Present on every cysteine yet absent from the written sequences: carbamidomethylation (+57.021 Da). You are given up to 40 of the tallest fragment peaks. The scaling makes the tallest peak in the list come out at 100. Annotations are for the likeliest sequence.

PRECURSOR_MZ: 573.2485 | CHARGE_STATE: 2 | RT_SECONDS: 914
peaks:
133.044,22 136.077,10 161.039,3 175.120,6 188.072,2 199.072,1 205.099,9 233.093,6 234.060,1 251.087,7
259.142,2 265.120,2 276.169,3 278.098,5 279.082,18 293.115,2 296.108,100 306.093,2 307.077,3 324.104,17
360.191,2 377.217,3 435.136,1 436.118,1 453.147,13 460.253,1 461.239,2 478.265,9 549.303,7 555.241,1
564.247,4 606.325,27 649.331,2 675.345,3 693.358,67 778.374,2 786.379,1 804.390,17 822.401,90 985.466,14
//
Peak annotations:
  175.120 y1 +R
  276.169 y2 +T
  377.217 y3 +T
  478.265 y4 +T
  549.303 y5 +A
  606.325 y6 +G
  693.358 y7 +S
  822.401 y8 +E
  985.466 y9 +Y
  324.104 b2 +CY
  453.147 b3 +E
  259.142 y2-NH3
  360.191 y3-NH3
  460.253 y4-H2O
  461.239 y4-NH3
  675.345 y7-H2O
  804.390 y8-H2O
  306.093 b2-H2O
  435.136 b3-H2O
  133.044 a1
  296.108 a2
  564.247 p-H2O^2
  265.120 internal YE-CO
  293.115 internal YE
  136.077 immonium Y
Call: CYESGATTTR [high]
Mods: only the fixed ones
Formula: C45H72N14O19S
Calculated mass: 1144.4819 Da
Mass error: +0.5 ppm
Bond coverage: 9 of 9
Observed mass: 1144.482 Da
Termini: one end was not made by the enzyme
Stretches of unproven order: none

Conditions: Digestion of the proteins employed trypsin. Precursors were fragmented using HCD; instrument: Orbitrap Exploris 480.